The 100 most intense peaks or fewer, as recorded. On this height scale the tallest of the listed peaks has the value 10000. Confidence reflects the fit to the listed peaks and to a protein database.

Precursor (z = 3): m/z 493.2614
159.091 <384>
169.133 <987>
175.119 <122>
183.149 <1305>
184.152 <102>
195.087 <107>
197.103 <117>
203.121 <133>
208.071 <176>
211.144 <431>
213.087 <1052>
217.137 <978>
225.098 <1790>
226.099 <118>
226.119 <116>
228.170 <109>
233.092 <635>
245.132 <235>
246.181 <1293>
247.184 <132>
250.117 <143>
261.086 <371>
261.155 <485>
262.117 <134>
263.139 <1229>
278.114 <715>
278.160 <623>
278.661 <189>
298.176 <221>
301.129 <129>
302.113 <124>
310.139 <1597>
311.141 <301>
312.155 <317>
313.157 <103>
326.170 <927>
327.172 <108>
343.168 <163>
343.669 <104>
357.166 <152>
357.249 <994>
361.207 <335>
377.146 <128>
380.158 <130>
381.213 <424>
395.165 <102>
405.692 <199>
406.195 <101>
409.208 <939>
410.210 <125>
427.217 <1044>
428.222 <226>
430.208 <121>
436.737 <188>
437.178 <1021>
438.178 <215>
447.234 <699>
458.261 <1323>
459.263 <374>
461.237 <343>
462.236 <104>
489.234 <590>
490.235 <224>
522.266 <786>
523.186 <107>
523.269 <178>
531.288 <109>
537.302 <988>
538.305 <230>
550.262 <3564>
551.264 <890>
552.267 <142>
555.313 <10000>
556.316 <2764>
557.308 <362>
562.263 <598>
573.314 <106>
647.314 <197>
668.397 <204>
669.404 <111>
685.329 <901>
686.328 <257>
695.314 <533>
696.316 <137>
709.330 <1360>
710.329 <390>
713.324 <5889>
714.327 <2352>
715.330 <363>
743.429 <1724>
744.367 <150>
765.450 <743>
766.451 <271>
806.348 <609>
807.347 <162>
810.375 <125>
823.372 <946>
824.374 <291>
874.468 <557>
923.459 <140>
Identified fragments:
- 555.313: y5
- 713.324: b6
- 550.262: b5
- 556.316: y5 M+1
- 714.327: b6 M+1
- 225.098: b2
- 310.139: internal PPD
- 458.261: y4
- 183.149: internal PI-CO
- 246.181: y2
- 213.087: internal PD
- 437.178: b4
- 537.302: y5-H2O
- 409.208: internal PPDV
- 326.170: internal PDI
- 685.329: a6
- 551.264: b5 M+1
- 522.266: a5
- 765.450: y7
- 278.160: y5 2+
- 489.234: internal PDIY
- 695.314: b6-H2O
- 211.144: internal PI
- 459.263: y4 M+1
- 715.330: b6 M+2
- 361.207: y3
- 312.155: internal PDV
- 311.141: internal PPD M+1
- 766.451: y7 M+1
- 686.328: a6 M+1
- 538.305: y5-H2O M+1
- 490.235: internal PDIY M+1
- 438.178: b4 M+1
- 668.397: y6
- 405.692: b7 2+
- 278.661: y5 2+ M+1
- 523.269: a5 M+1
- 357.166: b6 2+
- 552.267: b5 M+2
- 923.459: b8
- 696.316: b6-H2O M+1
- 247.184: y2 M+1
- 410.210: internal PPDV M+1
- 810.375: b7
- 226.099: b2 M+1
- 197.103: a2
- 669.404: y6 M+1
- 228.170: y2-H2O
- 327.172: internal PDI M+1
- 313.157: internal PDV M+1
- 184.152: internal PI-CO M+1
- 406.195: b7 2+ M+1
ID: SHPDIYPIPPDVK - confident
Chemical formula: C69H104N16O20
Matched intensity: 71%
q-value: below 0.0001
Protein match: Large ribosomal subunit protein uL6 (rplF, O67565)
Position in protein: 114-126
Protein's organism: Aquifex aeolicus

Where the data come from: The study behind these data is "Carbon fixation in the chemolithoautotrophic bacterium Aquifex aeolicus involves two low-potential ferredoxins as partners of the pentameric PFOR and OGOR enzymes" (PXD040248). The sample was sourced from Aquifex aeolicus. Recorded for this sample: strain: VF5; material: cells; medium: SME mineral medium with thiosulfate under H2/CO2; time: late exponential phase; extract: total protein extract (5% SDS), S-Trap digestion. Protein cleavage by trypsin. Run on Q Exactive, fragmented with HCD.